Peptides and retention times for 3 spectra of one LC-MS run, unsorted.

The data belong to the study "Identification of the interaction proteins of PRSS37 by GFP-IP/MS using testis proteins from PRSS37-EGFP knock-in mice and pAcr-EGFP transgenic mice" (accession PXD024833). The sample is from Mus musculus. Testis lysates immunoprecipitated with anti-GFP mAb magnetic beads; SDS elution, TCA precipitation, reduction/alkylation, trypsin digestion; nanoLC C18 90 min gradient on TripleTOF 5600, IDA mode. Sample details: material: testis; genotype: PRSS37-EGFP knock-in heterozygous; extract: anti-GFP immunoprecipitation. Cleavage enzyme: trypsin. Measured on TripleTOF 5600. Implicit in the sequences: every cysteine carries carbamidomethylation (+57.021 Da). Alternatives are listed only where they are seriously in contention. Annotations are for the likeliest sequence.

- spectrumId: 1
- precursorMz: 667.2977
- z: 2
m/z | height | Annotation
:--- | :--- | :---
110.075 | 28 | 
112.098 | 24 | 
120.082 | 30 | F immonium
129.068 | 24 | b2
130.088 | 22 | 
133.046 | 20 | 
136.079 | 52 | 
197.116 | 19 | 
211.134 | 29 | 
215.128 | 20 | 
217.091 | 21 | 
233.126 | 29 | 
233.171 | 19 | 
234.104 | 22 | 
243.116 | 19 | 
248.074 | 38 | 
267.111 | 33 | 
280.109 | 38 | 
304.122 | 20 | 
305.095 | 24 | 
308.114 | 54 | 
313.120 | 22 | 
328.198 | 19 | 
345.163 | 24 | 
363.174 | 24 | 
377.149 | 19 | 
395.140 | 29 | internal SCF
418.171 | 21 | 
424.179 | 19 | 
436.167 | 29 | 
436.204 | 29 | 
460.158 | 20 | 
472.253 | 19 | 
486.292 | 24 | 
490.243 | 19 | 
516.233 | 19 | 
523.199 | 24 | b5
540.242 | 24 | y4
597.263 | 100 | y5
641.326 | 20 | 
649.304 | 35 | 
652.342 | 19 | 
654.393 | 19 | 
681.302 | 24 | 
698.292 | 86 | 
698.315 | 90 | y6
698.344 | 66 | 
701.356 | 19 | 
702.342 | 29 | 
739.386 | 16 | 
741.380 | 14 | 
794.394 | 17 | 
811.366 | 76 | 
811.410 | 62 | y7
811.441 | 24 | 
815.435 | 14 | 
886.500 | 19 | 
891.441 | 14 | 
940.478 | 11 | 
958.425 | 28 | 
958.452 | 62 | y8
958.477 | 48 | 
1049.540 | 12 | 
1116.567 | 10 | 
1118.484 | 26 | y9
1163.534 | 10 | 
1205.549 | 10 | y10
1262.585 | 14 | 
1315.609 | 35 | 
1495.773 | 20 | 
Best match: AGSCFITGSYDR [firm, 99%]
Elution time: 33.6 minutes

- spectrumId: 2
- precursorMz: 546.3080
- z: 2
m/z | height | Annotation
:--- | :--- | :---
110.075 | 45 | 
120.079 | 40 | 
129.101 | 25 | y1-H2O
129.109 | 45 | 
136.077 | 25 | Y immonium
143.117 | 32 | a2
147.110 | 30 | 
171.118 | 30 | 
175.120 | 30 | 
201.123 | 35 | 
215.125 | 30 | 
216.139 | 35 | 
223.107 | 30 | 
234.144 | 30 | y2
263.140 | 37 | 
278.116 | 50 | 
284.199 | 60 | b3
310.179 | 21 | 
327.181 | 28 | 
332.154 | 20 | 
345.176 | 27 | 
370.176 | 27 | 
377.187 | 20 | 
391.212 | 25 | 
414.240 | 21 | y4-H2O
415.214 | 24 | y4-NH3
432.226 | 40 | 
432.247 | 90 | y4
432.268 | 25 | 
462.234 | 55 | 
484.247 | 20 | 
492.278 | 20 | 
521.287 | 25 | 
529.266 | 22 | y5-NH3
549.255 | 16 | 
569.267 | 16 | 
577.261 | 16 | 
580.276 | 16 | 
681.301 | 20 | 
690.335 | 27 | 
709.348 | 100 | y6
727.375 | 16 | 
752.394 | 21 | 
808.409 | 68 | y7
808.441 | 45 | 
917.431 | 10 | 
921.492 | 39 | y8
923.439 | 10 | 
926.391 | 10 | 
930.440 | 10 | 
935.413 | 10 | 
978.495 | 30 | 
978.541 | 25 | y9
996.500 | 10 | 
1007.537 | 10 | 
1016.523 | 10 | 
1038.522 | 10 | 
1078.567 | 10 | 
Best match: LGIVYNPTSK [firm, 99%]
Elution time: 34.7 minutes

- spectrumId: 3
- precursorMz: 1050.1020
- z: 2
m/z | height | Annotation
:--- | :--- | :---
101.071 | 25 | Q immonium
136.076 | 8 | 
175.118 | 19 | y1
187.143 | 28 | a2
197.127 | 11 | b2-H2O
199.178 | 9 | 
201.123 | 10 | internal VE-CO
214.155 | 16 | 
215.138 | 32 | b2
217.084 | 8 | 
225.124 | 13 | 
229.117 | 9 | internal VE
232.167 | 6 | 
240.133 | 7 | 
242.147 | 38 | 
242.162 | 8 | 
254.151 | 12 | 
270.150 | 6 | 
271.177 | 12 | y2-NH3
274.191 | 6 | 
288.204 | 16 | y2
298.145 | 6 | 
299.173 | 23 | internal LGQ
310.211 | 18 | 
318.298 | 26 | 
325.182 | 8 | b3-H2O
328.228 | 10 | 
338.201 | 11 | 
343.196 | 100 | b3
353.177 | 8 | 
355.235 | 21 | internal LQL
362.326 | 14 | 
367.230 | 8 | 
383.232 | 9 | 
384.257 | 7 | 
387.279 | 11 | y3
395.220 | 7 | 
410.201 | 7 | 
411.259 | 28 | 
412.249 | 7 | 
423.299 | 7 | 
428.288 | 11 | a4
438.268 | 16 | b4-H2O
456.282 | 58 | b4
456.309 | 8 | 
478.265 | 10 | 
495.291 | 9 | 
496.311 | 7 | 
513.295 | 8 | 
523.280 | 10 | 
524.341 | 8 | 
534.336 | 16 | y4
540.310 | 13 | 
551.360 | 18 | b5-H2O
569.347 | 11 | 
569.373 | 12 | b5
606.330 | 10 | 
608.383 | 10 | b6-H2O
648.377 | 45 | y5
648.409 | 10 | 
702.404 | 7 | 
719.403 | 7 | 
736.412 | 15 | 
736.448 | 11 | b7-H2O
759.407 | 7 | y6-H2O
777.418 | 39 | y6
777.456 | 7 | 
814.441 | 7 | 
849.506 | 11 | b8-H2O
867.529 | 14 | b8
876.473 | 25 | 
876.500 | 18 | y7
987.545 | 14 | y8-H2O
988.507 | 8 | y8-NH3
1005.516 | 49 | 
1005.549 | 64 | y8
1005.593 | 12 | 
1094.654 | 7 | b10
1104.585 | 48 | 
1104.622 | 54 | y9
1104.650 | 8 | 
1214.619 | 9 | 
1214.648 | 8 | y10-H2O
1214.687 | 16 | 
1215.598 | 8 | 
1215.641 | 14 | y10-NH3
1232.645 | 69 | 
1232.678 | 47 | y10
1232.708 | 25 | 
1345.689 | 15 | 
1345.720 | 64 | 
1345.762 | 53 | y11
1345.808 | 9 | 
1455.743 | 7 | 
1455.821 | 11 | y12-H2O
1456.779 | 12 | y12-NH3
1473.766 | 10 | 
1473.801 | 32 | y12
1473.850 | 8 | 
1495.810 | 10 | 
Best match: TLQLLGQLQVEVENFVLR [firm, 99%]
Elution time: 74.2 minutes